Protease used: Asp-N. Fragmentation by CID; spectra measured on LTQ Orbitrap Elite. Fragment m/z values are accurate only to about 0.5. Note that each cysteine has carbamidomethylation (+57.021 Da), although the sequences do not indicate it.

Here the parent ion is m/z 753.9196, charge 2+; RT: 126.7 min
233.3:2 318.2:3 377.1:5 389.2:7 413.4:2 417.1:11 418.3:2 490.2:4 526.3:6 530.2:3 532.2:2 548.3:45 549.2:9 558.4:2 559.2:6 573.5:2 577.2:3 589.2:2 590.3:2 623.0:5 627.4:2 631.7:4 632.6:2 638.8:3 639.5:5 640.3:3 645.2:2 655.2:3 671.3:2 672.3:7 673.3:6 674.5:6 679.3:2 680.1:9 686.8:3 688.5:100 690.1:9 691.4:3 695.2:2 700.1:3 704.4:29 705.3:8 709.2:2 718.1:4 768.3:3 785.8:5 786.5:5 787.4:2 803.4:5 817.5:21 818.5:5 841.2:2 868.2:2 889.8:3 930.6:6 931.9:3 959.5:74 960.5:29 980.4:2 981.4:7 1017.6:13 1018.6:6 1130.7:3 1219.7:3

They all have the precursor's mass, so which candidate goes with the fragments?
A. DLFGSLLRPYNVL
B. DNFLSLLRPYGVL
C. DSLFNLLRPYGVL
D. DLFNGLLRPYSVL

It is B, DNFLSLLRPYGVL.

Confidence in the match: 0.99
Ion assignments:
548.3	y5
704.4	y6
817.5	y7
930.6	y8
1017.6	y9
1130.7	y10
377.1	b3
490.2	b4
577.2	b5
803.4	b7
959.5	b8
1219.7	b10
688.5	b12^2+
530.2	y5-18
559.2	b5-18
672.3	b6-18
705.3	y6 iso1
818.5	y7 iso1
960.5	b8 iso1
1018.6	y9 iso1